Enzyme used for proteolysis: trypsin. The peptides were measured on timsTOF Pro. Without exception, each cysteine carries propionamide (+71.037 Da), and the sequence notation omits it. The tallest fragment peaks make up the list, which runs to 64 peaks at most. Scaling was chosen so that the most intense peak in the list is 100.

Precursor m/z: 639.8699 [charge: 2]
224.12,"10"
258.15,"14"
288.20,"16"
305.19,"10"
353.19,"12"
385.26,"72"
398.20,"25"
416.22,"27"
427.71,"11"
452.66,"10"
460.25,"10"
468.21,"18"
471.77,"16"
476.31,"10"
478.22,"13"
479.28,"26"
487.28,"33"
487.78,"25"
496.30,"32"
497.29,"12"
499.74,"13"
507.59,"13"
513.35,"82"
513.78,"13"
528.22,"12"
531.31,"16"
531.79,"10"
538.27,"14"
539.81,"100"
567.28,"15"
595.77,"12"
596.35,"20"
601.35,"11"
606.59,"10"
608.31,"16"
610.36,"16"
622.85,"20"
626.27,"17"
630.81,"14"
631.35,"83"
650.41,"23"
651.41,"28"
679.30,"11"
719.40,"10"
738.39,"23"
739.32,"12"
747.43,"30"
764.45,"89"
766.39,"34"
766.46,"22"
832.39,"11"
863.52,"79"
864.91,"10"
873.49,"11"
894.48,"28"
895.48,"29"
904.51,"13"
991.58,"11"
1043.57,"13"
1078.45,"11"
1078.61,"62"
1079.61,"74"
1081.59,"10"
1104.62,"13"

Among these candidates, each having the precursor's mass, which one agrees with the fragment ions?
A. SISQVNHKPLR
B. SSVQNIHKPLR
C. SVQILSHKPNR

A. The counts of b and y ions that match are 15 for A, 8 for B and 3 for C.

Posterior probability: 99%
Fragment matches:
mz,ion
288.20,y2
385.26,y3
398.20,b4-H2O
416.22,b4
479.28,int. VNHK
487.78,y8-NH3(2+)
496.30,y8(2+)
513.35,y4
539.81,y9(2+)
596.35,y10(2+)
631.35,precursor-NH3(2+)
650.41,y5
747.43,y6-NH3
764.45,y6
766.39,b7
863.52,y7
894.48,b8
991.58,y8
1078.61,y9
1079.61,y9 M+1
1104.62,b10